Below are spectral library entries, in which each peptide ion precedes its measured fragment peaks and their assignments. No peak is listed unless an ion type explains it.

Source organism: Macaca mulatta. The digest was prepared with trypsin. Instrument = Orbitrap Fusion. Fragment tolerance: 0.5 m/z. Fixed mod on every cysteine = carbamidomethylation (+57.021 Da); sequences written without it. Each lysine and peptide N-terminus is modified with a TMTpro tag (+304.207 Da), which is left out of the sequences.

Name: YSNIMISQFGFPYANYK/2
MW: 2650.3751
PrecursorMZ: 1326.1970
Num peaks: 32
451.40 23 y1
614.41 13 y2
728.43 15 y3
782.47 38 b4
799.48 21 y4
913.50 48 b5
1026.61 60 b6
1027.58 42 b6 isotope
1059.71 100 y6
1060.63 44 y6 isotope
1206.78 13 y7
1241.67 34 b8
1242.68 21 b8 isotope
1263.75 37 y8
1264.71 17 y8 isotope
1388.83 24 b9
1389.69 12 b9 isotope
1410.79 18 y9
1445.77 21 b10
1446.77 14 b10 isotope
1521.86 13 y10-17
1522.90 10 y10-17 isotope
1564.86 12 a11
1592.84 46 b11
1625.85 38 y11
1738.99 23 y12
1740.06 18 y12 isotope
1853.06 15 b13
1870.08 27 y13
1870.93 27 y13 isotope
1924.04 19 b14
1924.95 13 b14 isotope
Confidence: firm, 99%

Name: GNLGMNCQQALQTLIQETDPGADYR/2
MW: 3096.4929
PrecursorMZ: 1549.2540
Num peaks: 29
678.29 100 y6
679.26 22 y6 isotope
891.28 5 b6
894.42 5 y8
1134.36 5 y10-17
1151.44 13 y10
1179.46 5 b8
1264.52 15 y11
1265.56 5 y11 isotope
1307.52 12 b9
1377.57 9 y12
1378.64 13 b10
1379.48 6 b10 isotope
1478.62 18 y13
1479.72 5 y13 isotope
1491.61 21 b11
1492.66 5 b11 isotope
1589.72 5 y14-17
1602.67 5 b12-17
1606.61 4 y14
1619.71 19 b12
1620.56 8 b12 isotope
1719.83 8 y15
1720.83 16 b13
1790.86 8 y16
1815.81 7 b14-18
1833.87 17 b14
1947.00 31 b15
1947.93 12 b15 isotope
Confidence: firm, 99%

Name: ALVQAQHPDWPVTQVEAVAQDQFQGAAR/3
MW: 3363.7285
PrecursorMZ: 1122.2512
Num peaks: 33
588.41 17 b3
632.82 50 b9^2
716.42 17 b4
725.84 50 b10^2
777.37 59 y7
823.89 26 b12^2
892.35 27 y8
915.51 55 b6
938.43 18 b14^2
987.98 38 b15^2
1020.48 38 y9
1024.53 21 a7
1051.47 27 y19^2
1053.01 45 b16^2
1088.45 59 b17^2
1091.43 100 y10
1092.43 57 y10 isotope
1137.58 17 b18^2
1156.97 22 y21^2
1190.47 29 y11
1191.53 16 y11 isotope
1261.57 35 y12
1262.51 16 y12 isotope
1264.65 37 b9
1265.53 15 b9 isotope
1294.53 27 b21^2
1390.60 65 y13
1391.65 26 y13 isotope
1450.65 28 b10
1489.62 34 y14
1718.77 31 y16
1914.88 45 y18
1915.94 35 y18 isotope
Confidence: firm, 99%

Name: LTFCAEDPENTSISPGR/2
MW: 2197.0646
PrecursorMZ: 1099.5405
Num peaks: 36
416.20 3 y4
418.26 5 b1
519.31 4 b2
666.36 4 b3
717.30 3 y7
826.38 5 b4
827.35 3 b4 isotope
831.39 6 y8
832.32 2 y8 isotope
897.44 3 b5
1026.51 10 b6
1027.32 6 b6 isotope
1039.43 3 y10-18
1040.37 5 y10-17
1041.25 3 y10-17 isotope
1057.48 100 y10
1058.50 65 y10 isotope
1123.61 3 b7-18
1141.53 88 b7
1142.46 47 b7 isotope
1154.56 2 y11-18
1172.47 6 y11
1173.49 6 y11 isotope
1301.46 3 y12
1302.48 2 y12 isotope
1367.59 4 b9
1368.68 2 b9 isotope
1372.60 3 y13
1532.57 4 y14
1533.54 3 y14 isotope
1679.65 4 y15
1680.68 4 y15 isotope
1765.72 3 b13-17
1780.66 6 y16
1869.83 4 b14
1870.90 3 b14 isotope
Confidence: firm, 99%